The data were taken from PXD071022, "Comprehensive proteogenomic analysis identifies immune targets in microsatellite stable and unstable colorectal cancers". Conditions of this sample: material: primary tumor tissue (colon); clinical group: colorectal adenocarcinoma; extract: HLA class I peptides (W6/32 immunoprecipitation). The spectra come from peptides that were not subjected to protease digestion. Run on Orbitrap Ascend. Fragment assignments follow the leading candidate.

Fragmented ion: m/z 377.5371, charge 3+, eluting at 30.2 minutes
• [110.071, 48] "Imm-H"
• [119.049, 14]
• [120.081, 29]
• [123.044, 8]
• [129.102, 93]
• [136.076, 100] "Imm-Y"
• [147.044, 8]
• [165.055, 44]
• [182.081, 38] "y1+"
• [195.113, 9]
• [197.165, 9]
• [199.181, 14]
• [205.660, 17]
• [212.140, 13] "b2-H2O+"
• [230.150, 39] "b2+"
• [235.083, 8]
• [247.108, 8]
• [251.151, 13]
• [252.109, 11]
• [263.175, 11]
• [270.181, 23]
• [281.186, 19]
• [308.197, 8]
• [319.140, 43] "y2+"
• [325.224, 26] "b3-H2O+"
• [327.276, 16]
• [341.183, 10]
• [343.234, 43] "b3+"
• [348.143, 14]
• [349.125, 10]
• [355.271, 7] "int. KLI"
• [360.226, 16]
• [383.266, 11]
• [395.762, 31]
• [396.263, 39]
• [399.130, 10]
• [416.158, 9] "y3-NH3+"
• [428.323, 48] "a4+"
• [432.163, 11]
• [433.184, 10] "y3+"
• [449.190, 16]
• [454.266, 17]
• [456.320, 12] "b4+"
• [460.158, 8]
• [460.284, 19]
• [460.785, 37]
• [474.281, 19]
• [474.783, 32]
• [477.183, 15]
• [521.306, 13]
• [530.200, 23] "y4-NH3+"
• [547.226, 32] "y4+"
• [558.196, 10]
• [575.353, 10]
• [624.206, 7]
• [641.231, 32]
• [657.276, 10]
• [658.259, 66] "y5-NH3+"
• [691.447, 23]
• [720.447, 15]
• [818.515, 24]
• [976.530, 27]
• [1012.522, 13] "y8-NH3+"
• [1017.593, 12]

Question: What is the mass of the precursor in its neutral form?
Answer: 1129.589 Da, which is the difference m/z − 1.00728 multiplied by 3.

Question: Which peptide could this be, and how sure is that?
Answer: TKLIQNNHY (high, 99%)

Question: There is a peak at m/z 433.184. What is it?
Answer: m/z 433.184 is labelled y3+, which refers to the last 3 residues (NHY), charge 1+.

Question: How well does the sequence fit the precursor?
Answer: Calculated m/z 377.5366 implies an error of +1.3 ppm.